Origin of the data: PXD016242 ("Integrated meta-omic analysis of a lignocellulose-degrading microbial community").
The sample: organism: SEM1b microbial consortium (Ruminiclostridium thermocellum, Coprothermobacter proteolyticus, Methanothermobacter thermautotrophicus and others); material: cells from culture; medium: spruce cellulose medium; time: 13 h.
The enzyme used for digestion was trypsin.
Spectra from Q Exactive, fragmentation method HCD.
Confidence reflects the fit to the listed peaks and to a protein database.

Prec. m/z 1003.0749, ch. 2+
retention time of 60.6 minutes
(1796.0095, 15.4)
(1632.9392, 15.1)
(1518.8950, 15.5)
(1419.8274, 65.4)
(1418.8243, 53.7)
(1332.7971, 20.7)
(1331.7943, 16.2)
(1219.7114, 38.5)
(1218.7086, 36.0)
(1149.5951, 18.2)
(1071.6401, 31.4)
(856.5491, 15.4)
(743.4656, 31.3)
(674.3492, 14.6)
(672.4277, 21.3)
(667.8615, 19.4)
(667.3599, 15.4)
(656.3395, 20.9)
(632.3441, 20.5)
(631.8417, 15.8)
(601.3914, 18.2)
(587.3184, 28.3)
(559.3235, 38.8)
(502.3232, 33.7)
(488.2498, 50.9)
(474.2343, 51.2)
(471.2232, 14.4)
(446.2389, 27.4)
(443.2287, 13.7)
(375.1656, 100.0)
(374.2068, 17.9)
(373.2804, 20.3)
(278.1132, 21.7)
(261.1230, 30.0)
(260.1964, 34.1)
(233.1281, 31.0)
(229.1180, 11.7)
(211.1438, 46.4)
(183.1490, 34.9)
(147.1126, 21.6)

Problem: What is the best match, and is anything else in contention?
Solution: LPYNVSLFSQIAAVEILK
Confidence: secure
Could also be: none

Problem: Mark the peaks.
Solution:
375.1656  int(PYN)
1419.8274  y13 isotope
1418.8243  y13
474.2343  int(PYNV)
488.2498  b4
211.1438  b2
559.3235  a5
1219.7114  y11 isotope
1218.7086  y11
183.1490  a2
260.1964  y2
502.3232  y4
1071.6401  y10
743.4656  y7
233.1281  int(PY-CO)
261.1230  int(PY)
587.3184  b5
278.1132  int(YN)
147.1126  y1
672.4277  y6
656.3395  b6-H2O
1332.7971  y12 isotope
373.2804  y3
1149.5951  b10
601.3914  y5
374.2068  b3
1331.7943  y12
856.5491  y8
674.3492  b6
471.2232  b4-NH3
229.1180  int(VE)

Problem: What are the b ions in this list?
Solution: b2, b3, b4, b5, b6 and b10.

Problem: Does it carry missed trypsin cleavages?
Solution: No missed cleavages.